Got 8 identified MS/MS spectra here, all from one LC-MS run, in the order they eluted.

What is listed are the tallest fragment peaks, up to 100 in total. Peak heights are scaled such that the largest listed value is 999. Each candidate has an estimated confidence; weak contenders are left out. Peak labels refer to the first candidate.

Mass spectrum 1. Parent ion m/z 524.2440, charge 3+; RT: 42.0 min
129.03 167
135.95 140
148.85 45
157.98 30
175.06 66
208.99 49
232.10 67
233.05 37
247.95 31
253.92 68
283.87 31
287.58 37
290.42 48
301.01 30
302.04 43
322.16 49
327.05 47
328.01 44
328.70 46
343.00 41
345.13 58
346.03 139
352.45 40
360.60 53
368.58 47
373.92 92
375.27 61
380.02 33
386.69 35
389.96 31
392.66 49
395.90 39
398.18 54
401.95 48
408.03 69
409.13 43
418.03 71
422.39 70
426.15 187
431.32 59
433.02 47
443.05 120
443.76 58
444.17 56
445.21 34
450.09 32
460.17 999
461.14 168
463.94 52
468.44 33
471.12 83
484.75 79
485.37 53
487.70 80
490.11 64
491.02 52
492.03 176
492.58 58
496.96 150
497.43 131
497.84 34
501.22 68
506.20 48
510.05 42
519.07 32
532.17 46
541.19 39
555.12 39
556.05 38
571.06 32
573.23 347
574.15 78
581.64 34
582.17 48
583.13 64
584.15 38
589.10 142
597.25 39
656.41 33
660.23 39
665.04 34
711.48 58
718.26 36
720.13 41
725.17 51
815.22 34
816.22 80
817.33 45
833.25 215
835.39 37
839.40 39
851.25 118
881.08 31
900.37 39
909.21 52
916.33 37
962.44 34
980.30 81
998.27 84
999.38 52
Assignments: y_4 = 460.17, y_5 = 573.23, b_7-H2O = 833.25, b_4-H2O or b_7²⁺ = 426.15, y_4 isotope = 461.14, b_5-H2O = 589.10, Imm-Y = 135.95, y_3 = 346.03, y_4-NH3 = 443.05, b_7 = 851.25, b_8 = 998.27, b_8-H2O = 980.30, y_5 isotope = 574.15, y_2 = 232.10, y_1 = 175.06, b_3 = 345.13, b_8 isotope = 999.38, b_3-H2O = 327.05
Suggested sequence: ESKVYEDM(+15.99)INNGR [0.99]
Theoretical neutral mass: 1569.7093 Da | Precursor error: +0.5 ppm | Explained intensity: 42%

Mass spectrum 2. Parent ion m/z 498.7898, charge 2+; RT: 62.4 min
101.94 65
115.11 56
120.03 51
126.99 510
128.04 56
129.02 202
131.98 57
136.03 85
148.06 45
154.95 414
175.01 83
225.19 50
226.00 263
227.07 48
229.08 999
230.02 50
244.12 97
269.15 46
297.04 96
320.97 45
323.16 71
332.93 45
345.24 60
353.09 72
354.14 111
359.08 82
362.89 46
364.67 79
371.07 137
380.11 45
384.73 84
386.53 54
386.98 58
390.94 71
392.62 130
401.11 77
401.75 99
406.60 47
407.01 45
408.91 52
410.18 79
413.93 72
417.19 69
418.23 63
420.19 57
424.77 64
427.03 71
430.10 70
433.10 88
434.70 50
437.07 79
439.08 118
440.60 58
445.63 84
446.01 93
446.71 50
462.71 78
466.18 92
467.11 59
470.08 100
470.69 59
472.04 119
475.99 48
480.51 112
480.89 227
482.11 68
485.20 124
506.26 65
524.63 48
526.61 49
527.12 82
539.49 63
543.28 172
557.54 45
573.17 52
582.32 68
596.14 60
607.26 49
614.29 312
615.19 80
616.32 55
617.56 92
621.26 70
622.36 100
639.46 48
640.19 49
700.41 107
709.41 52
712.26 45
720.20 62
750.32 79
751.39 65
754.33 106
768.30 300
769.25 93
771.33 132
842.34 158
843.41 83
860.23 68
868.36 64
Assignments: y_2 = 229.08, a_2 = 126.99, b_2 = 154.95, b_8 = 768.30, b_3 = 226.00, y_8 = 842.34, y_7 = 771.33, y_6 = 700.41, y_7-NH3 = 754.33, y_9²⁺ = 470.08, b_4 = 297.04, b_8 isotope = 769.25, b_9²⁺ = 433.10, b_8²⁺ = 384.73, y_8 isotope = 843.41, b_8-H2O = 750.32, b_7-H2O = 621.26, y_1 = 131.98, a_4 = 269.15, b_5-H2O = 380.11
Suggested sequence: GPAATKIEPI [0.99]
Theoretical neutral mass: 995.5651 Da | Precursor error: -0.1 ppm | Explained intensity: 38%

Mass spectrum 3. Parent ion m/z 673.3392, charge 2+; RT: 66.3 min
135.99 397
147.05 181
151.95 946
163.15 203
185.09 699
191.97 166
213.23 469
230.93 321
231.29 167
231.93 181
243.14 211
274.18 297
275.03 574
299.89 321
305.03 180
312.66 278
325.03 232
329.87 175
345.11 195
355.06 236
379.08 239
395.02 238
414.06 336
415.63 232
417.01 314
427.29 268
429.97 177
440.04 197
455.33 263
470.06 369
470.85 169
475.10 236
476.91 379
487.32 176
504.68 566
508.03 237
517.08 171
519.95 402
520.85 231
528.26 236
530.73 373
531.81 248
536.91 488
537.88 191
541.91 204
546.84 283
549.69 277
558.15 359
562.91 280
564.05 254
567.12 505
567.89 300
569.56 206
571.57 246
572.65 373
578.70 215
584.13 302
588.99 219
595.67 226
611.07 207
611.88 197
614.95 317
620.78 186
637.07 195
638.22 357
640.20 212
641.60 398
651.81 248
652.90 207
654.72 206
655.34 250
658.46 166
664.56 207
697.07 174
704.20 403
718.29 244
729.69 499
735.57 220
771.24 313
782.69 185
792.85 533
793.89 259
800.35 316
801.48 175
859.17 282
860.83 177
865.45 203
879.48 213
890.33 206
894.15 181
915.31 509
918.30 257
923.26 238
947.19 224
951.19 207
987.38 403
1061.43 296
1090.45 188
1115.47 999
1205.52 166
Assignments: y_11 = 1115.47, y_9 = 915.31, y_11²⁺ = 558.15, b_2 = 230.93, y_8 = 800.35, b_5-H2O = 528.26, precursor-H2O²⁺ = 664.56, y_3 = 345.11, y_6²⁺ = 329.87, y_8 isotope = 801.48, y_6 = 658.46
Suggested sequence: TESLDAAQNAIGR [0.99]
Theoretical neutral mass: 1344.6634 Da | Precursor error: +0.4 ppm | Explained intensity: 13%

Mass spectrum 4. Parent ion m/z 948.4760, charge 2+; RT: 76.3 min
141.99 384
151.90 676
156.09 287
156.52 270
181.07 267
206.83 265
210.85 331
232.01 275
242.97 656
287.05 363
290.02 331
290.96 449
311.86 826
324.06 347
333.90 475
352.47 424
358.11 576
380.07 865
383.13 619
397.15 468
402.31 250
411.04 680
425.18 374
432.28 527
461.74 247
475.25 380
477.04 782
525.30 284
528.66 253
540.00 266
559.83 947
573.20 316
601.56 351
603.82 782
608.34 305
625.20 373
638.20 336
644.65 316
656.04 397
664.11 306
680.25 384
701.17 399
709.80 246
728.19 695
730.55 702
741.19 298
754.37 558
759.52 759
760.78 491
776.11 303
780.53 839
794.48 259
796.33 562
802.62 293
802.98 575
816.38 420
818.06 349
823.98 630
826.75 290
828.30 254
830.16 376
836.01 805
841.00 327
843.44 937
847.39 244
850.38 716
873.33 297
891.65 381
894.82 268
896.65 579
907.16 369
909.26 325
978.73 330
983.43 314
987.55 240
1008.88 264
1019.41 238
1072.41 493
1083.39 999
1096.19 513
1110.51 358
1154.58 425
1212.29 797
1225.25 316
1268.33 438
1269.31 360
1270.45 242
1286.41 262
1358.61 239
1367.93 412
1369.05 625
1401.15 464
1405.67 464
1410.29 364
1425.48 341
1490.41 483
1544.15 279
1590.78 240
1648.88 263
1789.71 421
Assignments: y_10 = 1083.39, y_3 or b_5 = 358.11, y_12 = 1268.33, y_11 = 1154.58, y_13 = 1367.93, y_12 isotope = 1269.31
Suggested sequence: AGAGTNGVNATPLDVAENPK [0.90]
Theoretical neutral mass: 1894.9385 Da | Precursor error: -0.5 ppm | Explained intensity: 7%

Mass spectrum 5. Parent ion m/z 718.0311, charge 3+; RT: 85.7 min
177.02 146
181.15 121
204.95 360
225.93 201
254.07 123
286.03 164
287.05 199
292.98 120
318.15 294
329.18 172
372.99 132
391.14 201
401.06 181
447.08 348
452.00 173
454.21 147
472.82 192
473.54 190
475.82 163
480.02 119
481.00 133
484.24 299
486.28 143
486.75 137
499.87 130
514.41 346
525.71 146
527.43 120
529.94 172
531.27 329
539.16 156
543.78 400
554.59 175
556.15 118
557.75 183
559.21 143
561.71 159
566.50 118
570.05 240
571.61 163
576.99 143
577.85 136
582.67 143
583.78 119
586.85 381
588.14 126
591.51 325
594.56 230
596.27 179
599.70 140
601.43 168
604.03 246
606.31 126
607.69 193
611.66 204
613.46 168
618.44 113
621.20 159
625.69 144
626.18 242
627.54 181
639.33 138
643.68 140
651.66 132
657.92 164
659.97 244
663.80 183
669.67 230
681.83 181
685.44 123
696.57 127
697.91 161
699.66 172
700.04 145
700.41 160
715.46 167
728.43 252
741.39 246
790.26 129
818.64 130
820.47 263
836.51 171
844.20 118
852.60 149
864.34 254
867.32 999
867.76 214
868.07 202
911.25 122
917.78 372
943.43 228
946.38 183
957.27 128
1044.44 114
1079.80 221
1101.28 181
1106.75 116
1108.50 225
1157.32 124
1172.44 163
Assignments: y_16²⁺ = 867.32, y_17²⁺ = 917.78, b_2 = 204.95, y_5 = 531.27, b_3 = 318.15, y_10 = 1108.50, y_3-H2O = 329.18, a_2 = 177.02, b_10 = 1044.44
Suggested sequence: M(+15.99)GITPGVPFKTTVM(+15.99)EPSTAR [0.99]
Theoretical neutral mass: 2151.0704 Da | Precursor error: +0.5 ppm | Explained intensity: 16%

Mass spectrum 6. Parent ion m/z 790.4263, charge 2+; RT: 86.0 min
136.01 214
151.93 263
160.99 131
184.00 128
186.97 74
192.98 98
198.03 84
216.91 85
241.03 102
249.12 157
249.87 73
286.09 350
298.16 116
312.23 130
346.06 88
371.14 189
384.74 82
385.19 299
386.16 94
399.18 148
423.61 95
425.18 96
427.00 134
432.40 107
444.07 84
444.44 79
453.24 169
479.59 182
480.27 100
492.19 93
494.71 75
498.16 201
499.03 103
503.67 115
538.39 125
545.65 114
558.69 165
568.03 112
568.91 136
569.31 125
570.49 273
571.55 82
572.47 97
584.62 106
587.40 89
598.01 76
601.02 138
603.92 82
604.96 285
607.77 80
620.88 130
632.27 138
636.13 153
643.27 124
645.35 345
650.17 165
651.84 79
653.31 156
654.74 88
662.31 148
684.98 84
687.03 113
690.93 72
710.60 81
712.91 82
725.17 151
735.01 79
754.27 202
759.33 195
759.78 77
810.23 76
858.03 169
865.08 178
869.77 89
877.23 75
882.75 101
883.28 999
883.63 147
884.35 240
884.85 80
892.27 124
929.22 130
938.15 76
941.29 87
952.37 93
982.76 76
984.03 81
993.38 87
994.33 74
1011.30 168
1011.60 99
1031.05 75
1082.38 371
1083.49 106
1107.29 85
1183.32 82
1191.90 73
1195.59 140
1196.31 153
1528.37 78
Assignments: y_9 = 883.28, y_11 = 1082.38, b_3 = 286.09, b_4 = 385.19, b_5 = 498.16, y_10 = 1011.30, y_12 = 1195.59, b_6 = 569.31, y_11 isotope = 1083.49, b_5-H2O = 480.27, b_4 isotope = 386.16, y_10-H2O = 993.38, y_12²⁺ = 598.01, b_2 = 186.97
Suggested sequence: DAVVLAQPSPAGEGLR [0.90]
Theoretical neutral mass: 1578.8366 Da | Precursor error: +0.9 ppm | Explained intensity: 23%

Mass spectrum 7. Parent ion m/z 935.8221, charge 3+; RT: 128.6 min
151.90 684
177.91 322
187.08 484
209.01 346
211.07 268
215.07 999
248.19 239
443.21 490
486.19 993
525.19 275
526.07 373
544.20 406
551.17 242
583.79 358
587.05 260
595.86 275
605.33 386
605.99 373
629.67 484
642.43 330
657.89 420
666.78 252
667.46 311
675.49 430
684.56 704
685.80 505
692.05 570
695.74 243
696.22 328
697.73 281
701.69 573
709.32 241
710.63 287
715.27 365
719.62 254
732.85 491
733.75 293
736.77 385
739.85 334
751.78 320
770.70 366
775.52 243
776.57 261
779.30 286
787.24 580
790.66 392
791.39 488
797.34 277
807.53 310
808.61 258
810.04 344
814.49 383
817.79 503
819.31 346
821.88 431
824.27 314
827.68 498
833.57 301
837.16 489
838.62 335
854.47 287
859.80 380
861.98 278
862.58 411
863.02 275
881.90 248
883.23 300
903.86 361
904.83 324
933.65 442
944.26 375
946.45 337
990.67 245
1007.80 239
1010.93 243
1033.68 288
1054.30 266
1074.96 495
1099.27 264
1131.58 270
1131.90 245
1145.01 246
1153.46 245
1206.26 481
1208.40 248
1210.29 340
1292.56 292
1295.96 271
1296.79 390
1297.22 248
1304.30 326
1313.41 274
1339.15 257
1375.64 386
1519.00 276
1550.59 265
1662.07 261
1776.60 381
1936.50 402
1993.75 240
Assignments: b_2 = 215.07, y_4 = 486.19, y_19²⁺ = 1074.96, a_2 = 187.08, b_5 = 544.20, y_16²⁺ = 903.86, b_15²⁺ = 819.31, y_23²⁺ = 1295.96, y_20²⁺ = 1131.58, y_18²⁺ = 1010.93
Suggested sequence: TLAEELENVPDTPRADQDVILPIEK [0.90]
Theoretical neutral mass: 2804.4444 Da | Precursor error: +0.0 ppm | Explained intensity: 14%

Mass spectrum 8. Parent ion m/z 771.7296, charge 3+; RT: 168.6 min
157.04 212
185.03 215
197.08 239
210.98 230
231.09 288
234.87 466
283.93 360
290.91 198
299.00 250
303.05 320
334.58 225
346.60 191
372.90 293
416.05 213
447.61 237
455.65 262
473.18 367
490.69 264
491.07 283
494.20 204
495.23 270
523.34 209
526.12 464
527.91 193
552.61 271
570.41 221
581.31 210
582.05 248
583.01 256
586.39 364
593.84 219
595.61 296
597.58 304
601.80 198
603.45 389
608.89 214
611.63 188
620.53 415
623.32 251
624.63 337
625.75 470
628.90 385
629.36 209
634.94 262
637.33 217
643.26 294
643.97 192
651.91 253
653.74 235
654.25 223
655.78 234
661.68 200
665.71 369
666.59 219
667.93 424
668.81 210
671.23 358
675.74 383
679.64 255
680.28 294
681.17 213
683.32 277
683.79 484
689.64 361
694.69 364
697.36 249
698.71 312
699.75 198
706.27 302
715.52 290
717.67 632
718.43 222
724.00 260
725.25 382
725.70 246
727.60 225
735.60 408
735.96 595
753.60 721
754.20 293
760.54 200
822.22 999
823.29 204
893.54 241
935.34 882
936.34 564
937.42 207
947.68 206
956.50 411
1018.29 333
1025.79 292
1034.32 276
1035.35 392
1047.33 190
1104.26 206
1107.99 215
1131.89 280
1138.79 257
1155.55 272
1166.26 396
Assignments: y_7 = 822.22, y_8 = 935.34, b_11²⁺ or y_5-H2O = 526.12, b_12 = 1166.26, y_4 = 473.18, b_14²⁺ = 689.64, y_2 = 303.05, y_9 = 1034.32, a_3 = 299.00, y_3 = 416.05, y_7 isotope = 823.29, y_14²⁺ = 760.54
Suggested sequence: QTPDAPALDAADLVLDYAGLQR [0.90]
Theoretical neutral mass: 2312.1648 Da | Precursor error: +0.9 ppm | Explained intensity: 16%

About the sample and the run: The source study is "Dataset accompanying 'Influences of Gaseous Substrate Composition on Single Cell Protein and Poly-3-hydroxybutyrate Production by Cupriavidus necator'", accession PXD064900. The sample material stems from Cupriavidus necator H16. Sample conditions: strain: H16 (ATCC 17699); material: cell pellet; medium: defined minimal medium DSM 55 modified. Peptides were produced with trypsin as the protease. Acquisition was done on Orbitrap Fusion Lumos. Fragment masses are of low resolution, good to about 0.5 m/z.